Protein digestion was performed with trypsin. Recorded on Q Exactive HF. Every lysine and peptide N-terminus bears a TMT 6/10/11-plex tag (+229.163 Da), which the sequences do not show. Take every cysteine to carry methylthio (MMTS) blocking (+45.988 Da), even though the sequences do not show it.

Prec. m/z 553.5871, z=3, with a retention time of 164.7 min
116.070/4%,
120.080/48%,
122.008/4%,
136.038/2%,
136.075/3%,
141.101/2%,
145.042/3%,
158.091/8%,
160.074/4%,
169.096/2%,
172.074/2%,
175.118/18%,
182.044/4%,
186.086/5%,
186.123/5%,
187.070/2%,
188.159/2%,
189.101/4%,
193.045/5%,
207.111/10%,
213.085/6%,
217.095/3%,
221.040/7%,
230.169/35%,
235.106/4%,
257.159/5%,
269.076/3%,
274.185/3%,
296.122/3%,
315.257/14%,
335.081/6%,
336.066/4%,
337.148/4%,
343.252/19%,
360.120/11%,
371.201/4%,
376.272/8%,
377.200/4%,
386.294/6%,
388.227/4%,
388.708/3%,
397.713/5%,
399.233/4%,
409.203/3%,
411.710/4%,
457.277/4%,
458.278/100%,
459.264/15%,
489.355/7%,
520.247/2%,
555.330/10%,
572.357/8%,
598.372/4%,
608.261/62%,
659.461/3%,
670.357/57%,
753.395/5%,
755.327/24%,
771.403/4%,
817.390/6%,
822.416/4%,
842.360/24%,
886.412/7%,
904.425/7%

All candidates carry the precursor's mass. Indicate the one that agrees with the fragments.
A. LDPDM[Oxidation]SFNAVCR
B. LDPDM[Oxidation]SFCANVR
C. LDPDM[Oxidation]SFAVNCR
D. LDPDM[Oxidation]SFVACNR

It is B, LDPDM[Oxidation]SFCANVR.

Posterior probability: 99%
Peak annotations:
- 120.080: F immonium
- 158.091: y1-NH3
- 175.118: y1
- 186.086: int(AN)
- 193.045: int(CA-CO)
- 207.111: int(SF-CO)
- 213.085: int(DP)
- 217.095: int(SF-H2O)
- 221.040: int(CA)
- 230.169: intact tag
- 235.106: int(SF)
- 257.159: y2-NH3
- 274.185: y2
- 296.122: y5-NH3 2+
- 315.257: a1
- 335.081: int(CAN)
- 343.252: b1
- 360.120: int(PDM[Oxidation])
- 371.201: y3-NH3
- 388.227: y3
- 458.278: b2
- 459.264: y4
- 555.330: b3
- 608.261: y5
- 670.357: b4
- 753.395: b5-CH4SO
- 755.327: y6
- 817.390: b5
- 842.360: y7
- 886.412: b6-H2O
- 904.425: b6